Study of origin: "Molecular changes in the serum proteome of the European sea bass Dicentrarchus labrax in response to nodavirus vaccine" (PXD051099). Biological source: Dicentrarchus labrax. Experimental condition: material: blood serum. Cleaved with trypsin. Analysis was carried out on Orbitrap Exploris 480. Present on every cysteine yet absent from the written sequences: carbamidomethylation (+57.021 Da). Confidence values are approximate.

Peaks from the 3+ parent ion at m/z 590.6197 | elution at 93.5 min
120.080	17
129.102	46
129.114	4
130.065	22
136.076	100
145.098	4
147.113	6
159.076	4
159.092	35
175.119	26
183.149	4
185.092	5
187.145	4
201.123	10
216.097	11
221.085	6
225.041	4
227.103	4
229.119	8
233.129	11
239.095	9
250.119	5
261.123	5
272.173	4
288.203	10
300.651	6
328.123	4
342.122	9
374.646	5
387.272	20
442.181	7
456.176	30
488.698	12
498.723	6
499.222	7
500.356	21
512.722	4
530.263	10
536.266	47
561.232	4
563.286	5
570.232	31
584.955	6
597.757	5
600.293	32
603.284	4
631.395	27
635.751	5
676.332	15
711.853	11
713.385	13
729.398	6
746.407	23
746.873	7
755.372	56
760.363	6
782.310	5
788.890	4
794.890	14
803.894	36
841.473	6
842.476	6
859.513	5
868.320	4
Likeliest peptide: YPSAPEVELDMLVIR plus a calcium ion in place of two protons (+37.947 Da), site not determined
Confidence: 0.90
Species: Dicentrarchus labrax
Observed mass: 1768.837 Da
Marked peaks:
- Imm-R, 129.114
- Imm-Y, 136.076
- int(SA), 159.076
- y(1), 175.119
- int(PS), 185.092
- int(VE-CO), 201.123
- int(VE), 229.119
- a(2), 233.129
- b(2), 261.123
- y(2), 288.203
- y(3), 387.272
- y(4), 500.356
- y(14) 3+, 536.266
- y(5), 631.395
- y(11) 2+, 676.332
- y(12) 2+, 711.853
- y(6)-NH3, 729.398
- y(13) 2+, 755.372
- b(7), 782.310
- y(14)-H2O 2+, 794.890
- y(14) 2+, 803.894
- y(7)-NH3, 842.476
- y(7), 859.513